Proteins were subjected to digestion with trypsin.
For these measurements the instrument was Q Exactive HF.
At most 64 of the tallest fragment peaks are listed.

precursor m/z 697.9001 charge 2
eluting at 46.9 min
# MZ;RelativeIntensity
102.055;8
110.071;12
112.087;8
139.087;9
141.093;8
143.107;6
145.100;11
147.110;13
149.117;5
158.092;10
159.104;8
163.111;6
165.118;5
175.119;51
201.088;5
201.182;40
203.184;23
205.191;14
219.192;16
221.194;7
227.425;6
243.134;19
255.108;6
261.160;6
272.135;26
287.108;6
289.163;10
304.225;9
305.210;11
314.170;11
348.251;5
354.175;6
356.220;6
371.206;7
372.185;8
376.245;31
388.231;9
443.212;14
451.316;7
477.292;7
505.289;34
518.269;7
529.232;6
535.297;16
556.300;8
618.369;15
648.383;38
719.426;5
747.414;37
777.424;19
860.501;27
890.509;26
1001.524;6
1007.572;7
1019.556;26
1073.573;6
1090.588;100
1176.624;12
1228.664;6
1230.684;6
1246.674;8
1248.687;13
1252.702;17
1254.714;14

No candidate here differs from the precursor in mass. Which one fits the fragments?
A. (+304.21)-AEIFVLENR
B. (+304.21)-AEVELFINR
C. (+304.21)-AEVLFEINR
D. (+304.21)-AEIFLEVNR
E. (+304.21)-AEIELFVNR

(+304.21)-AEIELFVNR, candidate E.

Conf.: secure, 99%
Explained peaks:
102.06,imm E
112.09,imm R-NH3
158.09,y1-NH3
175.12,y1
243.13,internal EI
261.16,internal LF
272.14,y2-NH3
289.16,y2
305.21,tag ion
348.25,a1
356.22,internal IEL
371.21,y3-NH3
376.25,b1
388.23,y3
477.29,a2
505.29,b2
518.27,y4-NH3
535.30,y4
618.37,b3
648.38,y5
719.43,a4
747.41,b4
777.42,y6
860.50,b5
890.51,y7
1001.52,y8-H2O
1007.57,b6
1019.56,y8